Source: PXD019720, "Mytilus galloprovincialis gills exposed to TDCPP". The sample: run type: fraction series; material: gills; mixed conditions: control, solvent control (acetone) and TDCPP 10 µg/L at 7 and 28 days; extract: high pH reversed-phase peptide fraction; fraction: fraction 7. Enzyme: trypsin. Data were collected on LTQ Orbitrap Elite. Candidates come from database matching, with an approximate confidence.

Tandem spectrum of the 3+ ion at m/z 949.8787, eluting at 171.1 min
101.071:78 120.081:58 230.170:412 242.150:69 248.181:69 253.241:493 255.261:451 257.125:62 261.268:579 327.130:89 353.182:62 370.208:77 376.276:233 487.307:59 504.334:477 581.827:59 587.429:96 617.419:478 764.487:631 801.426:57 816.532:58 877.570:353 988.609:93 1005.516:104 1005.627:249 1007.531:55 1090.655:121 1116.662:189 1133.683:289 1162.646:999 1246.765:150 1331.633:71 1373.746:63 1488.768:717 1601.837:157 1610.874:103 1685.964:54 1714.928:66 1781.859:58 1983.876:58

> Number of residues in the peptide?
The peptide has 19 residues.

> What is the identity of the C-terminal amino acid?
K = lysine.

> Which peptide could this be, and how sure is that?
#1 [+229.1629]-K[+229.1629]QTSSGDPNDLIQQLFIQK[+229.1629] [secure, 99%]

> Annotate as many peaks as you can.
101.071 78 Q immonium
120.081 58 F immonium
230.170 412 cleaved tag
242.150 69 internal-IQ
248.181 69 n/a
253.241 493 n/a
255.261 451 n/a
257.125 62 internal-QQ
261.268 579 n/a
327.130 89 internal-DPN
353.182 62 n/a
370.208 77 internal-IQQ
376.276 233 y1
487.307 59 y2-17
504.334 477 y2
581.827 59 b7^2
587.429 96 b1
617.419 478 y3
764.487 631 y4
801.426 57 b11^2
816.532 58 b3
877.570 353 y5
988.609 93 y6-17
1005.516 104 n/a
1005.627 249 y6
1007.531 55 y16-18^2
1090.655 121 n/a
1116.662 189 y7-17
1133.683 289 y7
1162.646 999 b7
1246.765 150 y8
1331.633 71 n/a
1373.746 63 b9
1488.768 717 b10
1601.837 157 b11
1610.874 103 n/a
1685.964 54 y12
1714.928 66 b12
1781.859 58 n/a
1983.876 58 n/a

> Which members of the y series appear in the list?
y1, y2, y3, y4, y5, y6, y7, y8 and y12.

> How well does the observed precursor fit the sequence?
+1.1 ppm, based on a calculated m/z of 949.8776.

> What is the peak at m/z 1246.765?
m/z 1246.765 corresponds to y8, i.e. the last 8 residues (IQQLFIQK), charge 1+.